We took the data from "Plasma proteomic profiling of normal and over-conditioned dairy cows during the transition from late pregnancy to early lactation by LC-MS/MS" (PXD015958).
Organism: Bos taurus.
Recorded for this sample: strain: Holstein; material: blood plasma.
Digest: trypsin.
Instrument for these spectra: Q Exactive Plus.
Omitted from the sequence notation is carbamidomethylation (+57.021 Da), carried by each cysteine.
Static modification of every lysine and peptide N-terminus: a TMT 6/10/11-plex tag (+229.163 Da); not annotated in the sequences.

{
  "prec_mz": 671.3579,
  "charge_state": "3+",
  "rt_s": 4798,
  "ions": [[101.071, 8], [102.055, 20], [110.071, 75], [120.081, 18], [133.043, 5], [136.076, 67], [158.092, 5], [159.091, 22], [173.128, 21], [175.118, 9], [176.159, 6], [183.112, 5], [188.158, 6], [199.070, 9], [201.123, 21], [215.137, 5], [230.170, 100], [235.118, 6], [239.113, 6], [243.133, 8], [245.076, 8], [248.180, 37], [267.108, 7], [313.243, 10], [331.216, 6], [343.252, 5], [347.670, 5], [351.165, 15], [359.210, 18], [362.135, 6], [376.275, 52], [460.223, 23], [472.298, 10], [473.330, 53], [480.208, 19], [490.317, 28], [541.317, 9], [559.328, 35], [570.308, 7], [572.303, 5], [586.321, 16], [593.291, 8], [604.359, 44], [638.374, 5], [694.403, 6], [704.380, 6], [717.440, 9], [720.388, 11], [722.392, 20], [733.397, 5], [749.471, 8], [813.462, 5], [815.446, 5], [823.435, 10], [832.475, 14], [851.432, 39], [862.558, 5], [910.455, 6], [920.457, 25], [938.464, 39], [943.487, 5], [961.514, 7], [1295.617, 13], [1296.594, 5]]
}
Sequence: ELSYESLEDLNNK (confidence 99%)
Mods: only the fixed ones
Molecular formula: C82[13C]8H144N18[15N]2O31
Explained intensity: 59%
From protein: Complement component 5 (C5, A0A0F6QMJ3)
Residues: 309-321
Species: Bos taurus
Residues whose order the peaks leave open: none
Fragment matches: E immonium 102.055 | Y immonium 136.076 | int LS-CO 173.128 | int LS-H2O 183.112 | int LS 201.123 | int LE-CO 215.137 | whole tag 230.170 | int LE 243.133 | int ED 245.076 | a(1) 331.216 | b(1) 359.210 | y(1) 376.275 | b(2) 472.298 | y(2) 490.317 | b(3)-H2O 541.317 | b(3) 559.328 | y(3) 604.359 | b(4)-H2O 704.380 | y(4) 717.440 | b(4) 722.392 | y(5)-NH3 815.446 | a(5) 823.435 | y(5) 832.475 | b(5) 851.432 | b(6)-H2O 920.457 | b(6) 938.464 | y(6) 961.514 | b(9) 1295.617